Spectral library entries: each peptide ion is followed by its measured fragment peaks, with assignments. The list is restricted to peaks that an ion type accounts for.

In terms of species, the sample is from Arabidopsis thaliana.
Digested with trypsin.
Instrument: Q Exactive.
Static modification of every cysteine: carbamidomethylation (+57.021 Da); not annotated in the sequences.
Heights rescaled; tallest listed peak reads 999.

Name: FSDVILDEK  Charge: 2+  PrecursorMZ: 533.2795
120.082 999 immonium F
129.103 349 y1-H2O+
130.087 119 y1-NH3+
147.113 199 y1+
207.114 132 a2+
258.146 113 y2-H2O+
276.157 112 y2+
332.127 37 b3-H2O+
350.137 81 b3+
391.184 43 y3+
415.221 30 int(SDVI)
486.260 32 y4-H2O+
617.351 110 y5+
716.418 69 y6+
831.446 87 y7+
918.477 110 y8+
Probability correct: 99%

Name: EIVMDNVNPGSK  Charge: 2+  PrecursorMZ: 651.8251
129.103 217 y1-H2O+
130.087 83 y1-NH3+
147.114 125 y1+
215.140 781 a2+
225.125 81 b2-H2O+
234.147 64 y2+
243.136 360 b2+
324.193 107 b3-H2O+
342.204 71 b3+
370.212 69 y4-H2O+
388.221 752 y4+
485.239 66 y5-NH3+
502.267 211 y5+
601.330 65 y6+
715.376 136 y7+
830.408 362 y8+
943.444 37 y9-H2O+
961.458 999 y9+
1060.522 364 y10+
Probability correct: 99%

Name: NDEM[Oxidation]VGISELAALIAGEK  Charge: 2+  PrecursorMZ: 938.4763
230.078 557 b2+
333.178 283 y3+
359.122 661 b3+
392.114 198 int(DEM[Oxidation])
404.216 763 y4+
488.147 183 b4-H2O+
506.158 923 b4+
517.302 460 y5+
630.390 293 y6+
701.424 340 y7+
772.463 339 y8+
885.548 249 y9+
1014.591 205 y10+
1101.622 999 y11+
1214.708 205 y12+
1271.729 930 y13+
1370.797 294 y14+
Probability correct: 99%